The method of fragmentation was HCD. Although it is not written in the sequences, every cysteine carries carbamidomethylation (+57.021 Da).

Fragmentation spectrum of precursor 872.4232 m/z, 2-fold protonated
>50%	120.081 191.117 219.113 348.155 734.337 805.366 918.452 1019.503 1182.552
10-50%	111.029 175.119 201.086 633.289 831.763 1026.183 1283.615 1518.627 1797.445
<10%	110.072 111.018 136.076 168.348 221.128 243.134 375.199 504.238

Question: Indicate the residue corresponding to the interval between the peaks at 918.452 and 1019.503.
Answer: The gap amounts to 101.051; the matching residue is threonine (T) at residue mass 101.048.

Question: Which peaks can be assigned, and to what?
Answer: 175.119 y1; 375.199 y3; 504.238 y4; 633.289 y5; 734.337 y6; 805.366 y7; 918.452 y8; 1019.503 y9; 1182.552 y10; 1283.615 y11; 219.113 b2; 348.155 b3; 191.117 a2; 201.086 internal AE; 243.134 internal EL; 120.081 imm. F; 136.076 imm. Y

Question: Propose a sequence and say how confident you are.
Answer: {"FAELTYTLATEEAER": "very strong, 99%"}

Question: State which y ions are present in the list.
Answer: y1, y3, y4, y5, y6, y7, y8, y9, y10 and y11.